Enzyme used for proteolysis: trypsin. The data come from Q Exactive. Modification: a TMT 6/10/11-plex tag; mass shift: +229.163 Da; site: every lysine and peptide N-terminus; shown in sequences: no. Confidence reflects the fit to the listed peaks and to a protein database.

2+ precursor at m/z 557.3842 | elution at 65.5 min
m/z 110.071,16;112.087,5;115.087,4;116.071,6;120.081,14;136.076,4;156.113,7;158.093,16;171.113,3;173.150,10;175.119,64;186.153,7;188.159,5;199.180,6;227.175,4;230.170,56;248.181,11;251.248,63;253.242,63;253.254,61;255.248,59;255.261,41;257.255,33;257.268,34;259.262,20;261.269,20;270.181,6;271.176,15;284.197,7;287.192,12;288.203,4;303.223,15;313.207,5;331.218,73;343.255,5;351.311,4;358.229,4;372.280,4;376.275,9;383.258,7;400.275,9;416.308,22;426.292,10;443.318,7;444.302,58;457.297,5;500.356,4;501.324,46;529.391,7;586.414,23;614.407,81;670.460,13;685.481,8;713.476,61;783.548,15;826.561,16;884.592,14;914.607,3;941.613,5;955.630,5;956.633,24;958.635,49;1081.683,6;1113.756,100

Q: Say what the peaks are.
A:
- imm R-NH3, 112.087
- y(1)-NH3, 158.093
- y(1), 175.119
- tag ion, 230.170
- int. GLV, 270.181
- y(2)-NH3, 271.176
- int. LGL, 284.197
- y(2), 288.203
- a(1), 303.223
- b(1), 331.218
- a(2), 416.308
- b(2)-H2O, 426.292
- b(2), 444.302
- y(4), 500.356
- b(3), 501.324
- a(4), 586.414
- b(4), 614.407
- y(6), 670.460
- a(5), 685.481
- b(5), 713.476
- y(7), 783.548
- b(6), 826.561
- parent, 1113.756

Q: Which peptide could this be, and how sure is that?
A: TLGLVLLR [99%]

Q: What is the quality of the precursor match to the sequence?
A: Taking 557.3815 as the calculated m/z, the error equals +4.9 ppm.

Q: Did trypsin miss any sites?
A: None present.